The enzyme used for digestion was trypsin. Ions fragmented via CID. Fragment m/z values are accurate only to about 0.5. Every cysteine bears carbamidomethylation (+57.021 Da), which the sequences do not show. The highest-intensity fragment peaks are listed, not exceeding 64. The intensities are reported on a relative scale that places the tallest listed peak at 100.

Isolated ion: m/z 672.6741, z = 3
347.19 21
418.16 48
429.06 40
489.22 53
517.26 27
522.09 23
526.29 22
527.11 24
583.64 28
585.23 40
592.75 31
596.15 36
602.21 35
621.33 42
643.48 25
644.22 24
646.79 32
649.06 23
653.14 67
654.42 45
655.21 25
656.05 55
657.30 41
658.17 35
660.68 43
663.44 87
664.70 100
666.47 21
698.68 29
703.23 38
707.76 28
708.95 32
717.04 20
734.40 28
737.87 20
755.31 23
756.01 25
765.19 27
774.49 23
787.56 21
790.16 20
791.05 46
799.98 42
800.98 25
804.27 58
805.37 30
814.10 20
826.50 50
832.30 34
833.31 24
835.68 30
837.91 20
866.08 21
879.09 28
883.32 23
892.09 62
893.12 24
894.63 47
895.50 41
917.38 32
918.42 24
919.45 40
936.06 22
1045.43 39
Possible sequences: {"GNAGTHDLSLSMETLAALSK": "90%"}
Modifications: none | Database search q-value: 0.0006 | Precursor neutral mass: 2015.000 Da | Order taken from the database: G1-D7, L8-S11, S19-K20
Peaks accounted for: 347.19 y3+, 418.16 y4+, 489.22 y5+, 527.11 b11++, 583.64 b12-H2O++, 592.75 b12++, 602.21 y6+, 653.14 b7+, 657.30 b13++, 698.68 b14-H2O++, 703.23 y7+, 707.76 b14++, 755.31 b15-H2O++, 799.98 b16++, 832.30 y8+, 833.31 y8+ iso1, 892.09 b18++